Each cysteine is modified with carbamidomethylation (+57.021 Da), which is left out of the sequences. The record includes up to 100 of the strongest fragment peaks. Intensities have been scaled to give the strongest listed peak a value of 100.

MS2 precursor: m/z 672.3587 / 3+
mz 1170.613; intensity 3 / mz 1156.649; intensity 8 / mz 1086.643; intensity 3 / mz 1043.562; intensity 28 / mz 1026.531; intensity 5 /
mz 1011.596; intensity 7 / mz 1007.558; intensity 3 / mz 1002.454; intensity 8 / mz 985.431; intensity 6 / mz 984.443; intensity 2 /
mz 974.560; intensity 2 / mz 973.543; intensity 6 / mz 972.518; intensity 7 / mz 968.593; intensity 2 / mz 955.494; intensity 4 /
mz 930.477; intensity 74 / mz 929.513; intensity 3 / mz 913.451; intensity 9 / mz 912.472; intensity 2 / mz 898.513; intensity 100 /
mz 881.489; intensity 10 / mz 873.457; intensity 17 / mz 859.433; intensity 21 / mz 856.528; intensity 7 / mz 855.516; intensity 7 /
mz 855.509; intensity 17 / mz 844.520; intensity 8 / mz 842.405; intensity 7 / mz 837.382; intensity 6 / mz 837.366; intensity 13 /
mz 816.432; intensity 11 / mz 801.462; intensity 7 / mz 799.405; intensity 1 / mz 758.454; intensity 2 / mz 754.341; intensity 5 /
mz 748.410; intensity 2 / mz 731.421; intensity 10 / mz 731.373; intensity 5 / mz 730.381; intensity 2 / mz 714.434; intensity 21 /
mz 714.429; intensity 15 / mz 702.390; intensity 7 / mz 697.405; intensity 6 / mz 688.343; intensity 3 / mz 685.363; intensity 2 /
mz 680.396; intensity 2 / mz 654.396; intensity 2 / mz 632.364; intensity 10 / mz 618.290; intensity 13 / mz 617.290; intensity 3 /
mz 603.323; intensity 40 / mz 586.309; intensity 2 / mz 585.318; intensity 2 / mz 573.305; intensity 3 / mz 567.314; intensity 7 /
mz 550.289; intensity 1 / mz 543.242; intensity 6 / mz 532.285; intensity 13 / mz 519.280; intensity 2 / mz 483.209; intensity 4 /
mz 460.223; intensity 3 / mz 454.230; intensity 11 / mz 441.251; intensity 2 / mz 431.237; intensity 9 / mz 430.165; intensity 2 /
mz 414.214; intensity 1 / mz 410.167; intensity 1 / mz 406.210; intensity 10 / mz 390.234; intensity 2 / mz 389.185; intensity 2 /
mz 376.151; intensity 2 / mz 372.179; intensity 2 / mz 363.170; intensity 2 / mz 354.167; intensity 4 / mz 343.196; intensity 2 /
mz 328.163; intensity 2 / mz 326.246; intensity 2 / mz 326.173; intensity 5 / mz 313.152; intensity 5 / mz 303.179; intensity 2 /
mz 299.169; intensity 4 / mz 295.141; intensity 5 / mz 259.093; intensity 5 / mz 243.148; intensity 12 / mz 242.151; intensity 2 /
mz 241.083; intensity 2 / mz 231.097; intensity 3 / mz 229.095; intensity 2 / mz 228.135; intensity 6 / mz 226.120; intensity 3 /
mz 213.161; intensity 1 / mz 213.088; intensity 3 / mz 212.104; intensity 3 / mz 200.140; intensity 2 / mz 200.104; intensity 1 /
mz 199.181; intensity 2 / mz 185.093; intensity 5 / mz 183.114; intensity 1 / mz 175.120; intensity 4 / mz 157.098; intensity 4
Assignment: AK(carb)YPDLQIIGGNVATGAGAR, probability 0.55 or (carb)-AKYPDLQIIGGNVATGAGAR, probability 0.35
The doubt is over which residue is modified.
Source protein: Inosine-5'-monophosphate dehydrogenase (guaB, A0A330EP11) | Precursor neutral mass: 2014.054 Da
Matched peaks (top candidate): 175.120: y1; 185.093: int PD-CO; 200.104: int AGA; 213.088: int PD; 226.120: b2-NH3; 228.135: int IGG; 229.095: int GGN; 242.151: int LQ; 243.148: b2; 303.179: y3; 326.173: int PDL; 328.163: int GGNV; 376.151: int YPD; 389.185: b3-NH3; 406.210: b3; 414.214: y5-NH3; 431.237: y5; 454.230: int PDLQ; 532.285: y6; 567.314: int PDLQI; 585.318: y7-H2O; 603.323: y7; 618.290: b5; 680.396: int PDLQII; 685.363: y8-NH3; 702.390: y8; 731.373: b6; 799.405: y9-NH3; 816.432: y9; 842.405: b7-NH3; 859.433: b7; 873.457: y10; 912.472: y11-H2O; 913.451: y11-NH3; 930.477: y11; 955.494: b8-NH3; 972.518: b8; 1026.531: y12-NH3; 1043.562: y12; 1156.649: y13

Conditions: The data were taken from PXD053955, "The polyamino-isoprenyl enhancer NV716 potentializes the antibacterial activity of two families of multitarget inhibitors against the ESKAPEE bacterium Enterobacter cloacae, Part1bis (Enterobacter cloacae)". The sample originates from Enterobacter cloacae. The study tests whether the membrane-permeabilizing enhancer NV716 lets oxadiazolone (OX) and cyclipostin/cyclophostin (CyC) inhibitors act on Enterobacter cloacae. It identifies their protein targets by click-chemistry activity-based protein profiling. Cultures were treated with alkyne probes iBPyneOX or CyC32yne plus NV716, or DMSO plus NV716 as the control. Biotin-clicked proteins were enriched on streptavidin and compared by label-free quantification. Conditions of this sample: strain: ATCC 23355; material: cell lysate; extract: streptavidin enrichment of click-labelled proteins. enzyme=trypsin. Note that the instrument was Q Exactive Plus. Processing: isotope clusters collapsed and converted to charge 1; other peaks left as measured.